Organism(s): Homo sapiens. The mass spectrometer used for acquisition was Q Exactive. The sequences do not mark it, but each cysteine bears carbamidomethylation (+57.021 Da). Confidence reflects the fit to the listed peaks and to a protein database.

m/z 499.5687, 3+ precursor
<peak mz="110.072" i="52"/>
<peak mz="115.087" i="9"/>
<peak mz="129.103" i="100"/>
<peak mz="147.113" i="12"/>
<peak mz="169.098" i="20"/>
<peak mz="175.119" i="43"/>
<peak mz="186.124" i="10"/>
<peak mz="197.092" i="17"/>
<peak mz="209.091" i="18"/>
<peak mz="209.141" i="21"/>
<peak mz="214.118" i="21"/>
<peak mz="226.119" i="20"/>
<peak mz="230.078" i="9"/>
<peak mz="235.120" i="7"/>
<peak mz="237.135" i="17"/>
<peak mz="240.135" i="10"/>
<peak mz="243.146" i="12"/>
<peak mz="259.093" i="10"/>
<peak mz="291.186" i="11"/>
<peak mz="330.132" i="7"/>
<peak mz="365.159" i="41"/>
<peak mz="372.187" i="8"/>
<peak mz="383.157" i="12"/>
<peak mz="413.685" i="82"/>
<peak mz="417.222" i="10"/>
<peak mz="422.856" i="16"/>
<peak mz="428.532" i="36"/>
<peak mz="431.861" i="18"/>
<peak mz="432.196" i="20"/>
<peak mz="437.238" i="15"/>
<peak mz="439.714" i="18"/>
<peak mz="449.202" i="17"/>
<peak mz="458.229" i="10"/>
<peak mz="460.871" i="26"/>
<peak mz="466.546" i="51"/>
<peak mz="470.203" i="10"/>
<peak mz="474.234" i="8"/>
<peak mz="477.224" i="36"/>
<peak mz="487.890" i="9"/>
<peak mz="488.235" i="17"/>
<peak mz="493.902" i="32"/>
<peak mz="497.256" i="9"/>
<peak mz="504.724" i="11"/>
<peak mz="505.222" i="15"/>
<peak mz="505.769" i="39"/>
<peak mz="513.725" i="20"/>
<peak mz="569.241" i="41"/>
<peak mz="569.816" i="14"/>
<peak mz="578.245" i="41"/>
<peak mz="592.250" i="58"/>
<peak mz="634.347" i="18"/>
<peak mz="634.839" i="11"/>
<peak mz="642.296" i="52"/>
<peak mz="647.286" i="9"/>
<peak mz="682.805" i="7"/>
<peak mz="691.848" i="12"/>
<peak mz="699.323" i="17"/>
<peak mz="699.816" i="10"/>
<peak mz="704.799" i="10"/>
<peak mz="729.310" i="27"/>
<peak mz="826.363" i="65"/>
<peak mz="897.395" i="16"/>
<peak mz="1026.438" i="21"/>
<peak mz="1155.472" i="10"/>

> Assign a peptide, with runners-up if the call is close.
{"VNKEEAPHDCAAR": "firm"}

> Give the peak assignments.
110.072: immonium H | 169.098: internal-AP | 175.119: y1 | 186.124: a2 | 197.092: b2-NH3 | 214.118: b2 | 235.120: internal-PH | 243.146: internal-NK | 259.093: internal-EE | 330.132: internal-EEA | 365.159: y6++ | 372.187: internal-NKE | 413.685: y7++ | 428.532: y11+++ | 449.202: y8++ | 458.229: internal-KEEA | 466.546: y12+++ | 477.224: y4 | 504.724: y9-H2O++ | 513.725: y9++ | 569.241: y10-H2O++ | 578.245: y10++ | 592.250: y5 | 642.296: y11++ | 699.323: y12++ | 699.816: y12++ iso1 | 729.310: y6 | 826.363: y7 | 897.395: y8 | 1026.438: y9 | 1155.472: y10